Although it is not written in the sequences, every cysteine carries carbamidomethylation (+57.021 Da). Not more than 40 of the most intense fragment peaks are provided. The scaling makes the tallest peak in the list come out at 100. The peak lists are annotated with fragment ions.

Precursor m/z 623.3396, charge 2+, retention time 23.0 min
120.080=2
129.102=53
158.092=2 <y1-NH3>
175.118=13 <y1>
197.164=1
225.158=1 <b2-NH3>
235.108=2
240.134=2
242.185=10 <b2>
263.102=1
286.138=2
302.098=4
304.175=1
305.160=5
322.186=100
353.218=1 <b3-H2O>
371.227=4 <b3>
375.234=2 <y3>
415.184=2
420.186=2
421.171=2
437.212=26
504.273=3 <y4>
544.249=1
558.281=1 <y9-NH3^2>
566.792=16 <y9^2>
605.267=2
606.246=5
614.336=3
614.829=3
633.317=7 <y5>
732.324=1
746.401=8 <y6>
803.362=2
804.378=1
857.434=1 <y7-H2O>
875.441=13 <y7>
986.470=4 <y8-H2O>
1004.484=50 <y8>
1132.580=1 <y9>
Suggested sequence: LKEELEEVTR, probability 99%
Calculated monoisotopic mass: 1244.6612 Da
Precursor mass error: +2.7 ppm
Share of listed intensity explained: 38%
Cleavages seen: 8 of 9

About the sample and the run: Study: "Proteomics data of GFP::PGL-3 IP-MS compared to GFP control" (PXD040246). Sampled organism(s): Caenorhabditis elegans. The sample: material: embryos; treatment: heat stress (26 °C); extract: GFP-Trap immunoprecipitation. Proteolytic enzyme: trypsin. Precursors were fragmented using HCD; instrument: Orbitrap Exploris 480.